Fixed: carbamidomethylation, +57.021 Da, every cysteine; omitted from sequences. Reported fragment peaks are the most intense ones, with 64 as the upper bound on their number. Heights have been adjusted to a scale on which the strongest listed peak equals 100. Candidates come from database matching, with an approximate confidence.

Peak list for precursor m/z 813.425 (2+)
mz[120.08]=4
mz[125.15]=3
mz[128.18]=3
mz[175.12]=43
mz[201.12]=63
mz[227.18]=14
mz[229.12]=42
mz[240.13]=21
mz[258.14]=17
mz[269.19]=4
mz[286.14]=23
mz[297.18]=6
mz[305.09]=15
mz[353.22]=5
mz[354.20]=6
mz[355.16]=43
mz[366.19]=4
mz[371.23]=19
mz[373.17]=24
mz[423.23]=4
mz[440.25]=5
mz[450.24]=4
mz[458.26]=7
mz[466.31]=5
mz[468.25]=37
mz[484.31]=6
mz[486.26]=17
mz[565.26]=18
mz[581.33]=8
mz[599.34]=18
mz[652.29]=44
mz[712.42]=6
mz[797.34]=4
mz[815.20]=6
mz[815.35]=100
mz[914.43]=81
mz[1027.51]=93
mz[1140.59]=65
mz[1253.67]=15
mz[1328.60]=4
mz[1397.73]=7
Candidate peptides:
* DLGSLLLVYSSTSDR, 99%
Formula: C70H116N18O26
Monoisotopic mass: 1624.8308 Da
Share of listed intensity explained: 88%
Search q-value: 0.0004
Precursor neutral mass: 1624.835 Da
Peak annotations: y1+ at 175.12, y5+ at 565.26, y6+ at 652.29, y7+ at 815.35, y8+ at 914.43, y9+ at 1027.51, y10+ at 1140.59, y11+ at 1253.67, y13+ at 1397.73, b2+ at 229.12, b3+ at 286.14, b4+ at 373.17, b5+ at 486.26, b6+ at 599.34, b7+ at 712.42, y7-H2O+ at 797.34, b4-H2O+ at 355.16, b5-H2O+ at 468.25, b6-H2O+ at 581.33, a2+ at 201.12, a3+ at 258.14, a5+ at 458.26, LL internal at 227.18, LGSL internal at 371.23

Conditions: Source species: Sordaria macrospora. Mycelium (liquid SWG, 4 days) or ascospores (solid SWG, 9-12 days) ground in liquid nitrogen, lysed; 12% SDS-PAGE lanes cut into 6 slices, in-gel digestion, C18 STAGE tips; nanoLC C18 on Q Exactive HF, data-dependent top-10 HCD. The sample: genotype: wild type; medium: SWG medium. Protein digestion was performed with trypsin. How were the spectra acquired? On Q Exactive HF, using HCD.